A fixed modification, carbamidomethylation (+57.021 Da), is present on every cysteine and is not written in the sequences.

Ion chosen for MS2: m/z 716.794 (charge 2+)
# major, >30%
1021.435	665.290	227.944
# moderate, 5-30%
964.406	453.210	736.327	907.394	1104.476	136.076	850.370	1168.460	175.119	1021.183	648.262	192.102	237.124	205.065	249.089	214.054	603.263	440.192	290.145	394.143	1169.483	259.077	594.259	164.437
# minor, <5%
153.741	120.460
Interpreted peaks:
y10	1021.44
y5	665.29
y9	964.41
y3	453.21
y6	736.33
y8	907.39
y11-CH4SO	1104.48
Y immonium	136.08
y7	850.37
y11	1168.46
y1	175.12
y5-NH3	648.26
a2	237.12
M[+15.9949]G internal	205.07
TM[+15.9949] internal	249.09
y2	290.15
b3-H2O	394.14
Sequence: YTM[+15.9949]GGGNAPDYDR
Assignment confidence: near certain
Mods: oxidation on M3
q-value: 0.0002
Source protein: Glutathione S-transferase (LOC101705794, A0AAX6PK27)
Location: 33-45
Species: Heterocephalus glaber
Precursor neutral mass: 1431.573 Da
Stretches of unproven order: Y1-T2, P9-D10

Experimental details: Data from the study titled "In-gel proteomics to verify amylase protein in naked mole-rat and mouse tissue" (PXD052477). Organisms in this study: Mus musculus and Heterocephalus glaber. Sample details: extract: in-gel tryptic digest. Digestion: trypsin. The measurements used Orbitrap Exploris 480 as the mass spectrometer and HCD for fragmentation.